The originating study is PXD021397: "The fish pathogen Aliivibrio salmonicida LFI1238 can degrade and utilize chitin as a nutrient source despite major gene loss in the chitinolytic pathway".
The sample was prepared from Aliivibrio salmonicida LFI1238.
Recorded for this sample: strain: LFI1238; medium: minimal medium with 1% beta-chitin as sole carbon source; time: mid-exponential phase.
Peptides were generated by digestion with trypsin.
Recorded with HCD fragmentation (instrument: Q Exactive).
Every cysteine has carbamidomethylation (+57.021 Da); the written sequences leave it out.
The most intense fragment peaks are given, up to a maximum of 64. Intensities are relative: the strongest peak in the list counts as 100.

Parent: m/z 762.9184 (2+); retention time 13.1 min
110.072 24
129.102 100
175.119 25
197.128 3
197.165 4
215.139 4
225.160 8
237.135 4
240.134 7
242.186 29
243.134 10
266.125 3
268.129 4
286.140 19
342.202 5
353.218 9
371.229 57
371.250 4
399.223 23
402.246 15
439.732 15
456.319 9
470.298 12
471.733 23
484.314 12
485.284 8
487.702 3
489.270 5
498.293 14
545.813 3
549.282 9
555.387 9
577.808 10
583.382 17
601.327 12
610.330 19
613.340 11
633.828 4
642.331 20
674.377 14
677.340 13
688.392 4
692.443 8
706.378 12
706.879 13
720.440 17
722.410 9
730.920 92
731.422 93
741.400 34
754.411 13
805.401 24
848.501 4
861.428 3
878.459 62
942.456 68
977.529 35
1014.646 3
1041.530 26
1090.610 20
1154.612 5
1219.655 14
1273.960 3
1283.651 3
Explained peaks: y1 = 175.12 | y4 = 402.25 | y5 = 549.28 | y6 = 677.34 | y7 = 805.40 | y8 = 942.46 | y8(2+) = 471.73 | y9 = 1041.53 | y10 = 1154.61 | y10(2+) = 577.81 | y11 = 1283.65 | y11(2+) = 642.33 | y12(2+) = 706.38 | b2 = 242.19 | b3 = 371.23 | b4 = 484.31 | b5 = 583.38 | b6 = 720.44 | b7 = 848.50 | y5-CH4SO = 485.28 | y6-CH4SO = 613.34 | y7-CH4SO = 741.40 | y8-CH4SO = 878.46 | y8-CH4SO(2+) = 439.73 | y9-CH4SO = 977.53 | y10-CH4SO = 1090.61 | y10-CH4SO(2+) = 545.81 | y11-CH4SO = 1219.66 | y11-CH4SO(2+) = 610.33 | y12-CH4SO(2+) = 674.38 | b2-NH3 = 225.16 | b3-H2O = 353.22 | a4 = 456.32 | a5 = 555.39 | a6 = 692.44 | prec-CH4SO(2+) = 730.92 | prec-NH3(2+) = 754.41 | int(EIV) = 342.20 | int(KEIV) = 470.30 | imm(H) = 110.07 | y12(2+) isotope = 706.88 | prec-CH4SO(2+) isotope = 731.42
Peptide matches:
- LKEIVHQQM[Oxidation]GGLR, 0.99
Chemical formula: C65H113N21O19S
Mass error: -1.3 ppm
Matched intensity: 79%
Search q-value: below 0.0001
From protein: Inosine-5'-monophosphate dehydrogenase (guaB, B6EGZ5)
Organism: Aliivibrio salmonicida
Precursor neutral mass: 1523.822 Da